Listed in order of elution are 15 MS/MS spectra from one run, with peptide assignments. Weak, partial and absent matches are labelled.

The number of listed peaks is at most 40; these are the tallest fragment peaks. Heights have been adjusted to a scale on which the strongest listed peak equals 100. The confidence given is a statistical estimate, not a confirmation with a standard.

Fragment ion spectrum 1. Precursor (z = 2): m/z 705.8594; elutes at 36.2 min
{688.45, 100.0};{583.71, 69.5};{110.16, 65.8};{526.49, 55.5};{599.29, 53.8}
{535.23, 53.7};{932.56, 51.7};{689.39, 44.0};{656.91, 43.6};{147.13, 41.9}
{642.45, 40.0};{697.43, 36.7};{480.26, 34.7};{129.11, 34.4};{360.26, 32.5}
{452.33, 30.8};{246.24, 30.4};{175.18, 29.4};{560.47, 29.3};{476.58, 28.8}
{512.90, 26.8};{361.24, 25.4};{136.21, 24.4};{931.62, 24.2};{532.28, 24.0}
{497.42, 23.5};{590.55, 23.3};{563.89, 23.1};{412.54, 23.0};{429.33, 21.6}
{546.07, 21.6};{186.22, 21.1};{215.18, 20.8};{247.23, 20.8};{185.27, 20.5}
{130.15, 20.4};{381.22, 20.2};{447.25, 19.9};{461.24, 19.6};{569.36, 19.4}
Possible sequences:
* VN(deam)AGHGLTYHNVK, 0.65
* VNAGHGLTYHN(deam)VK, 0.15
* anything else, 0.20
Ion assignments (first sequence):
110.16	immonium H
129.11	y(1)-H2O
136.21	immonium Y
147.13	y(1)
215.18	b(2)
246.24	y(2)
360.26	y(3)
381.22	y(6) 2+
480.26	b(5)
497.42	y(4)
526.49	b(10) 2+
642.45	y(5)-H2O
931.62	y(8)

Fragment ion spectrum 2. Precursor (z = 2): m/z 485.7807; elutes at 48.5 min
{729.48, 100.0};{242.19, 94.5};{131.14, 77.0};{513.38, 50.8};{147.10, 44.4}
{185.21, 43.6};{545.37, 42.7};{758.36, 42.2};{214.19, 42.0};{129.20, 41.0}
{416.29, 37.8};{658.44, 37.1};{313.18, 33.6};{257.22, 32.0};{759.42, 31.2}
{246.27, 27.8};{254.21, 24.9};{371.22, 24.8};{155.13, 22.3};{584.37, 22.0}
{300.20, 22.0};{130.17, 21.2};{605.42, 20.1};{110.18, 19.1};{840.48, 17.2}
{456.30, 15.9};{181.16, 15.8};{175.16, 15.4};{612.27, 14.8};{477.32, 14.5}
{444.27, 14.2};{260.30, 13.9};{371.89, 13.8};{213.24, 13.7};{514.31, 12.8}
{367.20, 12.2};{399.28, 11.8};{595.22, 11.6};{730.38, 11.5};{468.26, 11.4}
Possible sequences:
* (+26)-SQAIEGLVK, 0.85
* anything else, 0.15
Ion assignments:
129.20	y(1)-H2O
147.10	y(1)
214.19	a(2)
242.19	b(2)
246.27	y(2)
313.18	b(3)
399.28	y(4)-NH3
416.29	y(4)
545.37	y(5)
584.37	a(6)
595.22	b(6)-NH3
612.27	b(6)
658.44	y(6)
729.48	y(7)
730.38	y(7) 13C
840.48	y(8)-NH3

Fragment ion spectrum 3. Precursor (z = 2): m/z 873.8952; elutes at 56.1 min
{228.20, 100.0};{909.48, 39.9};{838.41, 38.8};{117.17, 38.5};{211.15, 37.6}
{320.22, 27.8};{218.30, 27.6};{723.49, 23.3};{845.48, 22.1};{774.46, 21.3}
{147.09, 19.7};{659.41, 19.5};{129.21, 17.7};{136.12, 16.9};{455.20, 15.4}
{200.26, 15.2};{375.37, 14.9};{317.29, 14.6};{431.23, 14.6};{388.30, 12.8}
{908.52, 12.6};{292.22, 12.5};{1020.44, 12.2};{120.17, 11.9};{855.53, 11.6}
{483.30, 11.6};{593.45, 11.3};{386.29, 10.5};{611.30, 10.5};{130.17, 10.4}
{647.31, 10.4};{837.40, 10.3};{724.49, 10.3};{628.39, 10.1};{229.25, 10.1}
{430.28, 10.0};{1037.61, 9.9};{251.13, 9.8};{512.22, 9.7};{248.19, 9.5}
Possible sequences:
* VQFGDYQAN(deam)GM(ox)MAVAK, 0.55
* VQFGDYQAN(deam)GMM(ox)AVAK, 0.40
Ion assignments (first sequence):
120.17	immonium F
129.21	y(1)-H2O
136.12	immonium Y
147.09	y(1)
200.26	a(2) or y(2)-H2O
211.15	b(2)-NH3
218.30	y(2)
228.20	b(2)
317.29	y(3)
375.37	b(3)
388.30	y(4)
455.20	y(9) 2+
723.49	y(7)
724.49	y(7) 13C
838.41	y(8) or b(7)
909.48	y(9)
1037.61	y(10)

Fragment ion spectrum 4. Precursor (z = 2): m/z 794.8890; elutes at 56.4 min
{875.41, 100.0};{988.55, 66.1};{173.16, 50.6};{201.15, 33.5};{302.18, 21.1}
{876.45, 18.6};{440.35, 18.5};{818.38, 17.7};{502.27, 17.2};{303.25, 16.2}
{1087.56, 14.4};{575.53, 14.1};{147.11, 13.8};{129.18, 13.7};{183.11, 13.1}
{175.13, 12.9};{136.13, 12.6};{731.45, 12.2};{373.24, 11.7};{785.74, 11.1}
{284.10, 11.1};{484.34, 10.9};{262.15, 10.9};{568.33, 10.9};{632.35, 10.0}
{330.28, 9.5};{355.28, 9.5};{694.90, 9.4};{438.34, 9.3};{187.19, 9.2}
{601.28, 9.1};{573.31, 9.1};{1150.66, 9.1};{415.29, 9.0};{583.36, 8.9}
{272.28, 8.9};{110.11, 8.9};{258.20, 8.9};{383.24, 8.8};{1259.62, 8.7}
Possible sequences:
* SLEGDVLGSYQHGAR, 0.99
Ion assignments:
110.11	immonium H
136.13	immonium Y
173.16	a(2)
175.13	y(1)
183.11	b(2)-H2O
201.15	b(2)
302.18	a(3)
303.25	y(3)
330.28	b(3)
438.34	y(8) 2+
440.35	y(4)
484.34	b(5)-H2O
502.27	b(5)
568.33	y(5)
573.31	a(6)
583.36	b(6)-H2O
601.28	b(6)
694.90	y(13) 2+
731.45	y(6)
785.74	precursor-H2O 2+
818.38	y(7)
875.41	y(8)
876.45	y(8) 13C
988.55	y(9)
1087.56	y(10)
1259.62	y(12)

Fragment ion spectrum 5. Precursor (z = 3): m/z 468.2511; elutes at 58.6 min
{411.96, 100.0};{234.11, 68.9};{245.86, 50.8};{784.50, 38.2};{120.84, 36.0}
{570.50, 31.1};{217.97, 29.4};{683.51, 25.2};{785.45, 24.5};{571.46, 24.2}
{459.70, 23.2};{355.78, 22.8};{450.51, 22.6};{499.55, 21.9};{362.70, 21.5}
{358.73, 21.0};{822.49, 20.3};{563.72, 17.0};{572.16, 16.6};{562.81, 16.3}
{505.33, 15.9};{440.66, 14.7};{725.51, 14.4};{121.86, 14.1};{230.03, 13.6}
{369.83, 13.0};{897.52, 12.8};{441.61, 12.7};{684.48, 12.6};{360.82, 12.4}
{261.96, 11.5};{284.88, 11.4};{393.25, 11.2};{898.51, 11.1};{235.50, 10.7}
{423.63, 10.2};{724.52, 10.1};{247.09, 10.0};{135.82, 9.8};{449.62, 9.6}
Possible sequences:
* FLDELTLAHSQK picked at isotope +1, 0.99
Ion assignments:
449.62	y(8) 2+
499.55	y(4)
505.33	b(4)
570.50	y(5)
683.51	y(6)
684.48	y(6) 13C
784.50	y(7)
785.45	y(7) 13C
897.52	y(8)

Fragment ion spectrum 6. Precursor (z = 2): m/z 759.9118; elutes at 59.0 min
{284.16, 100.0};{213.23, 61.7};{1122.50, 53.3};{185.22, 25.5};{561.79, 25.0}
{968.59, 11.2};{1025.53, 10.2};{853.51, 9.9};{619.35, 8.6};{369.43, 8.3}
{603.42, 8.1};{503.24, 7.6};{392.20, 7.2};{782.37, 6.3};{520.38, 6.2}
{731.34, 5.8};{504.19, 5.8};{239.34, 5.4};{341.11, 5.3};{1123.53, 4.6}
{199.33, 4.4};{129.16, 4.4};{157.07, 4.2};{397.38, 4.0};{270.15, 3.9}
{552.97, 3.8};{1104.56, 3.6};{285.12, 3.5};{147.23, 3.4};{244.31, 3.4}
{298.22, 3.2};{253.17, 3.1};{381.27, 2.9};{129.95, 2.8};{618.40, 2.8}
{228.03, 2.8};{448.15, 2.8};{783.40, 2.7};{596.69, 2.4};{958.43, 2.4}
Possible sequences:
* VLALPGN(deam)AYVQTGSK, 0.98
Ion assignments:
129.16	y(1)-H2O
147.23	y(1)
185.22	a(2)
213.23	b(2)
284.16	b(3)
369.43	a(4)
392.20	y(4)
397.38	b(4)
503.24	y(5)-NH3
520.38	y(5)
561.79	y(11) 2+
618.40	y(12) 2+
619.35	y(6)
782.37	y(7)
783.40	y(7) 13C
853.51	y(8)
968.59	y(9)
1025.53	y(10)
1104.56	y(11)-H2O
1122.50	y(11)
1123.53	y(11) 13C

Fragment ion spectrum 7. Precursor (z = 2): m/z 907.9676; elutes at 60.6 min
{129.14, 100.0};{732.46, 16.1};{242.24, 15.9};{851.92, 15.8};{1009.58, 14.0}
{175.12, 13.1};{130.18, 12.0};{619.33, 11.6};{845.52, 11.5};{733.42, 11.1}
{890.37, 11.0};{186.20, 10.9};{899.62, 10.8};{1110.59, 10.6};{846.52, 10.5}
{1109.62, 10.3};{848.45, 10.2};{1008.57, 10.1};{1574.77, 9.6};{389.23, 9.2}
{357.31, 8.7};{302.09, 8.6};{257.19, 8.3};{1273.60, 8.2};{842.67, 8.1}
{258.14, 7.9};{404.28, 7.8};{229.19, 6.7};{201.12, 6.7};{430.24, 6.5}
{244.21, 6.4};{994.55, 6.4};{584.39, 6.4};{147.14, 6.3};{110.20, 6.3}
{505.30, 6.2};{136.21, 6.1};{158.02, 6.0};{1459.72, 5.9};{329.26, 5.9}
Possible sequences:
* IKN(deam)GEYTYIINTTAGR, 0.70
* IKNGEYTYIIN(deam)TTAGR, 0.10
* anything else, 0.20
Ion assignments (first sequence):
136.21	immonium Y
158.02	y(1)-NH3
175.12	y(1)
242.24	b(2)
329.26	a(3)
357.31	b(3)
404.28	y(4)
505.30	y(5)
619.33	y(6)
732.46	y(7)
842.67	y(15)-H2O 2+
845.52	y(8)
851.92	y(15) 2+
1008.57	y(9)
1109.62	y(10)

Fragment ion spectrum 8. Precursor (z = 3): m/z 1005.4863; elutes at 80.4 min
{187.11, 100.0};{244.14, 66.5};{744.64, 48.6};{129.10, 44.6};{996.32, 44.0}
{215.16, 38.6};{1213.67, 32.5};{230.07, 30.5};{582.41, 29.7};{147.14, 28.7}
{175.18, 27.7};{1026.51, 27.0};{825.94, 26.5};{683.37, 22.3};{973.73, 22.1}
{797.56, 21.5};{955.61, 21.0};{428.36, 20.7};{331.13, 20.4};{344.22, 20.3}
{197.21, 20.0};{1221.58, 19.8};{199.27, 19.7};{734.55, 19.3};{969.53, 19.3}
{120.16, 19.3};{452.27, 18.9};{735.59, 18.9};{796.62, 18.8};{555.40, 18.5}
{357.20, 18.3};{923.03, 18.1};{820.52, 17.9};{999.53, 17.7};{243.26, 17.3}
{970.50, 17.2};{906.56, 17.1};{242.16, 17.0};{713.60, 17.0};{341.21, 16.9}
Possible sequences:
* TLENN(deam)GVNAALQHYPGLGHGPMFNASFR picked at isotope +1, 0.40
* TLENNGVN(deam)AALQHYPGLGHGPMFNASFR picked at isotope +1, 0.30
* TLENNGVNAALQ(deam)HYPGLGHGPMFNASFR picked at isotope +1, 0.10
* TLEN(deam)NGVNAALQHYPGLGHGPMFNASFR picked at isotope +1, 0.05
* anything else, 0.15
Ion assignments (first sequence):
120.16	immonium F
175.18	y(1)
187.11	a(2)
197.21	b(2)-H2O
215.16	b(2)
344.22	b(3)
582.41	y(10) 2+
744.64	y(14) 2+
825.94	y(15) 2+
969.53	y(8)
999.53	precursor-H2O 3+
1026.51	y(9)
1221.58	y(23) 2+

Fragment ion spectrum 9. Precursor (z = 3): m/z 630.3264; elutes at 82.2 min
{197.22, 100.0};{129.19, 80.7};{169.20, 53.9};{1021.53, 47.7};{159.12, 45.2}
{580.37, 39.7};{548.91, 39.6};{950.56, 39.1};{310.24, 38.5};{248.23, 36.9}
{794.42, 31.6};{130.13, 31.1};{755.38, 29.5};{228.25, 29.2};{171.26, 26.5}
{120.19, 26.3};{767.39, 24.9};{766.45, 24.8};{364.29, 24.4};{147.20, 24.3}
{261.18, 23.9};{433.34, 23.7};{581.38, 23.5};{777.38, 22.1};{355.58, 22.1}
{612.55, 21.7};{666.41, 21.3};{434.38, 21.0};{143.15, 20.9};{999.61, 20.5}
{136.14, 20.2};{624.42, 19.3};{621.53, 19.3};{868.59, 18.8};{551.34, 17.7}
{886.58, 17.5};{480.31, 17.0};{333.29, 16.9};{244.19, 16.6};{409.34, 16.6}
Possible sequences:
* (ac)-LDKDQLIAGVQDAFADK, 0.50
* anything else, 0.50
Ion assignments:
120.19	immonium F
129.19	y(1)-H2O
136.14	b(2) 2+
147.20	y(1)
244.19	y(2)-H2O
333.29	y(3)
480.31	y(4)
551.34	y(5)
612.55	b(11) 2+
666.41	y(6)
755.38	b(6)
777.38	y(7)-NH3
794.42	y(7)
868.59	b(7)
950.56	y(9)
1021.53	y(10)

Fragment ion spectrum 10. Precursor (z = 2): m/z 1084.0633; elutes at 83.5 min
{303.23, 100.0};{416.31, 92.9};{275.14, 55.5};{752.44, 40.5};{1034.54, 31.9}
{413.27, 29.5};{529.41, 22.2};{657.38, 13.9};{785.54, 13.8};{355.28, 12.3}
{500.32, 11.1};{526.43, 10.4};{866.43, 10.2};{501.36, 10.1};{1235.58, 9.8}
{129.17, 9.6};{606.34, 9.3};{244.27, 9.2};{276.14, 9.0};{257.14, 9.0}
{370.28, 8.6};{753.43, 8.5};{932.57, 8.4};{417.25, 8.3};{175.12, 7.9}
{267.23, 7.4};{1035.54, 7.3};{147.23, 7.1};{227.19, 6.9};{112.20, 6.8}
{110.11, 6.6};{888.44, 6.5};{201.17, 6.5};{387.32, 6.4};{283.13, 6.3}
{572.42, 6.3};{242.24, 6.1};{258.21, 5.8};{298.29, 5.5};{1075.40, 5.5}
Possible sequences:
* (+26)-YLLLQQFSNPANPEIHEK, 0.90
Ion assignments:
110.11	immonium H
129.17	y(1)-H2O
147.23	y(1)
275.14	a(2)
303.23	b(2)
413.27	y(3)
416.31	b(3)
417.25	b(3) 13C
526.43	y(4)
529.41	b(4)
657.38	b(5)
752.44	y(6)
753.43	y(6) 13C
785.54	b(6)
866.43	y(7)
932.57	b(7)
1034.54	y(9)
1035.54	y(9) 13C
1235.58	y(11)

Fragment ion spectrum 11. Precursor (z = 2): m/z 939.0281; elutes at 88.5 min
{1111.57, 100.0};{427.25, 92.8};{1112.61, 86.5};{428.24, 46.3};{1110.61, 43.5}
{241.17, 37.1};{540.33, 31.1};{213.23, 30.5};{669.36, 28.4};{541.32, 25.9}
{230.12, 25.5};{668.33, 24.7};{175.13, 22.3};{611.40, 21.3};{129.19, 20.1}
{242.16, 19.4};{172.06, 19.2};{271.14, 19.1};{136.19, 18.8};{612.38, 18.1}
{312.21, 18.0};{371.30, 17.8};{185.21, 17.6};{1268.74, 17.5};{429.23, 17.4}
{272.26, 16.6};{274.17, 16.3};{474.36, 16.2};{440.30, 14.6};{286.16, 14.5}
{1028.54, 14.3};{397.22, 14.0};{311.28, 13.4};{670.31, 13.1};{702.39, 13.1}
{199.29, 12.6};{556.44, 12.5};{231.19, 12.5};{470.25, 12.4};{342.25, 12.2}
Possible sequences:
* (ac)-VVADIAGVPAQINIAEVR, 0.90
Ion assignments:
175.13	y(1)
213.23	a(2)
241.17	b(2)
274.17	y(2)
312.21	b(3)
427.25	b(4)
474.36	y(4)
540.33	b(5)
611.40	b(6)
668.33	b(7)
669.36	y(13) 2+
1110.61	y(10)

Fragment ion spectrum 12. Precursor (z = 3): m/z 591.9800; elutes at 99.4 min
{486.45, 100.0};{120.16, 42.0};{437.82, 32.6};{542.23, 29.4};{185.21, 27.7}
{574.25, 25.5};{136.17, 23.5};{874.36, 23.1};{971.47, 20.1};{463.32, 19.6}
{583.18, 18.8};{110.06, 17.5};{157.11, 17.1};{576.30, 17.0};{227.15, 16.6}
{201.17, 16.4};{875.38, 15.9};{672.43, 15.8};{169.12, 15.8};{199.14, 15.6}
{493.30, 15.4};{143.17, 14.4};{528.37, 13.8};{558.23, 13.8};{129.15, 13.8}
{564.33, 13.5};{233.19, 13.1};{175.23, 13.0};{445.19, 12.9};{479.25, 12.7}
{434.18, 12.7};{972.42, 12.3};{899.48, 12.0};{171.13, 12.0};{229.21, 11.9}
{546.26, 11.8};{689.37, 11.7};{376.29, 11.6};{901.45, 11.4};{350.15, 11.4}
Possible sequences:
* LSFDILIPPEDVMGAR picked at isotope +1, 0.99
Ion assignments:
120.16	immonium F
157.11	y(1)-H2O
175.23	y(1)
201.17	b(2)
434.18	y(4)
437.82	y(8) 2+
445.19	b(4)-H2O
463.32	b(4)
486.45	y(9) 2+
558.23	b(5)-H2O
576.30	b(5)
689.37	b(6)
874.36	y(8)
875.38	y(8) 13C
899.48	b(8)
971.47	y(9)
972.42	y(9) 13C

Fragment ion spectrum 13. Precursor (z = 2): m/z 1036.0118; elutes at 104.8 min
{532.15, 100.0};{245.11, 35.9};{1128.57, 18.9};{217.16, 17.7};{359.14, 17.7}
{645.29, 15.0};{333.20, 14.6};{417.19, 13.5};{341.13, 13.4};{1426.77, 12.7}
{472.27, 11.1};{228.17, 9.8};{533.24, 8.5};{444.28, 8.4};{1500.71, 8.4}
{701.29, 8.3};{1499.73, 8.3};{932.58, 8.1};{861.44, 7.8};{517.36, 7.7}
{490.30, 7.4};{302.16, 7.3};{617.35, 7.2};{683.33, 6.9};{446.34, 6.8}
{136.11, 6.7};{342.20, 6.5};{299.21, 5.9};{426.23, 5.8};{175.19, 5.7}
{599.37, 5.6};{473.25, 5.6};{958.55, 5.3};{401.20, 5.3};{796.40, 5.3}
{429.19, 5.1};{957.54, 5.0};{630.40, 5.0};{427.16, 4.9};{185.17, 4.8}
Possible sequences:
* (+26)-FAGDDLPSNPVAC(cam)ALAIADK, 0.90
Ion assignments:
217.16	a(2)
245.11	b(2)
302.16	b(3)
333.20	y(3)
417.19	b(4)
429.19	y(4)-NH3
446.34	y(4)
517.36	y(5)
532.15	b(5)
533.24	b(5) 13C
617.35	a(6)
630.40	y(6)
645.29	b(6)
683.33	y(7)-H2O
701.29	y(7)
861.44	y(8)
932.58	y(9)
1128.57	y(11)
1426.77	y(14)

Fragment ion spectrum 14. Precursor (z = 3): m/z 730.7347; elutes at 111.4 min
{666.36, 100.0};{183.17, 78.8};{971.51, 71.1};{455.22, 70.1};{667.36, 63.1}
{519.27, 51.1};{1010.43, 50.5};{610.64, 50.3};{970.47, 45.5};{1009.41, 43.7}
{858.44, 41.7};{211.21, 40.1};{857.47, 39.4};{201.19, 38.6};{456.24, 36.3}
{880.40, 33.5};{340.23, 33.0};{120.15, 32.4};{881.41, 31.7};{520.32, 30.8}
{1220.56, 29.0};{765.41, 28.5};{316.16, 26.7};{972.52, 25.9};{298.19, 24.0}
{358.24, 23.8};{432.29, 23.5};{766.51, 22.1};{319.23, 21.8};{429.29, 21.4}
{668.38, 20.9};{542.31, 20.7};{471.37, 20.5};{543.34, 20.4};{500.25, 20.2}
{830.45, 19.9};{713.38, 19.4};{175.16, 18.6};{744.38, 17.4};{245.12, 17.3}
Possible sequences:
* TLTASILLMSTSVLAQEAPSR picked at isotope +1, 0.40
* anything else, 0.60
Ion assignments:
175.16	y(1)
245.12	y(2)-NH3
298.19	b(3)-H2O
316.16	b(3)
542.31	y(5)-NH3
610.64	b(12) 2+
858.44	y(16) 2+
880.40	b(17) 2+
970.47	y(9)

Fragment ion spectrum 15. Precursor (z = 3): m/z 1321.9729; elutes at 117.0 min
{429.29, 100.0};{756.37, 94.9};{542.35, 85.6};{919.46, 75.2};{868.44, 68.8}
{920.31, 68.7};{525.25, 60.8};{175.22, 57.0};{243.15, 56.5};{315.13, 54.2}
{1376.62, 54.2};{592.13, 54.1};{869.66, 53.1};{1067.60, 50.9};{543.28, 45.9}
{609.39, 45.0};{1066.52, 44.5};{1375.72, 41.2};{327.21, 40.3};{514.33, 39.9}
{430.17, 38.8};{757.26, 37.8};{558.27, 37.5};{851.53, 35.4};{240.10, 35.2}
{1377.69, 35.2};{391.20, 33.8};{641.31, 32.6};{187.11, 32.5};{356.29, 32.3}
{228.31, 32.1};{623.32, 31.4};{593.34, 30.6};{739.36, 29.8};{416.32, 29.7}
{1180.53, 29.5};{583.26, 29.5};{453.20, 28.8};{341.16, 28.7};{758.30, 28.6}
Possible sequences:
* SVQNIVNINESNLQQTLEQSM(ox)TTPVLFYFW(diox)SER, 0.40
* anything else, 0.60
Ion assignments:
175.22	y(1)
187.11	b(2)
315.13	b(3)
391.20	y(3)
429.29	b(4)
430.17	b(4) 13C
542.35	b(5)
609.39	y(4)
641.31	b(6)
739.36	y(5)-NH3
756.37	y(5)
757.26	y(5) 13C
851.53	b(8)-NH3
868.44	b(8)
919.46	y(6)
1066.52	y(7)
1180.53	b(11)-H2O
1375.72	y(10)

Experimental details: Derived from Salmonella phage SPN3US. Sample conditions: material: cells; medium: M9CA medium with glucose. Protease for the digest: trypsin. Instrument used: Orbitrap Fusion Lumos. MS2 resolution: low (0.5 m/z tolerance).